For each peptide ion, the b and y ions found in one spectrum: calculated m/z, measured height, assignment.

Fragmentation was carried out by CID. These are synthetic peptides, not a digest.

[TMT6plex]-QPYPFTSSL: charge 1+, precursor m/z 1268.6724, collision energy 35
1137.578 | 58 [b8]
1050.546 | 25 [b7]
963.514 | 28 [b6]
911.451 | 100 [y8]
862.466 | 31 [b5]
814.398 | 6 [y7]
715.398 | 1 [b4]
651.335 | 62 [y6]
618.345 | 61 [b3]
455.282 | 4 [b2]
407.214 | 1 [y4]
358.229 | 9 [b1]

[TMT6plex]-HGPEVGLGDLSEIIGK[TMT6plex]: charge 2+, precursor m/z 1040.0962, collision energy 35
1712.963 | 36 [y15]
1703.917 | 13 [b15]
1655.942 | 21 [y14]
1646.895 | 14 [b14]
1533.811 | 14 [b13]
1429.846 | 22 [y12]
1420.727 | 17 [b12]
1330.778 | 62 [y11]
1291.684 | 10 [b11]
1273.756 | 14 [y10]
1204.652 | 11 [b10]
1160.672 | 30 [y9]
1103.651 | 13 [y8]
1091.568 | 70 [b9]
988.624 | 100 [y7]
976.541 | 62 [b8]
919.520 | 22 [b7]
875.540 | 21 [y6]
856.985 | 8 [y15 2+]
852.462 | 3 [b15 2+]
828.474 | 6 [y14 2+]
806.436 | 14 [b6]
788.508 | 17 [y5]
767.409 | 6 [b13 2+]
749.414 | 30 [b5]
715.427 | 5 [y12 2+]
710.867 | 8 [b12 2+]
659.465 | 22 [y4]
650.346 | 35 [b4]
646.346 | 2 [b11 2+]
637.382 | 5 [y10 2+]
602.830 | 6 [b10 2+]
546.381 | 27 [y3]
488.774 | 3 [b8 2+]
433.297 | 33 [y2]
424.251 | 8 [b2]
376.276 | 30 [y1]
367.229 | 19 [b1]

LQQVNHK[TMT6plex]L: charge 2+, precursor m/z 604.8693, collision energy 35
967.589 | 12 [y6]
839.530 | 23 [y5]
740.462 | 43 [y4]
720.379 | 13 [b6]
626.419 | 24 [y3]
583.320 | 21 [b5]
548.327 | 43 [y7 2+]
539.322 | 74 [b7 2+]
489.360 | 100 [y2]
484.298 | 27 [y6 2+]
469.277 | 11 [b4]
420.269 | 3 [y5 2+]
370.734 | 8 [y4 2+]
370.208 | 15 [b3]
360.693 | 4 [b6 2+]
242.150 | 13 [b2]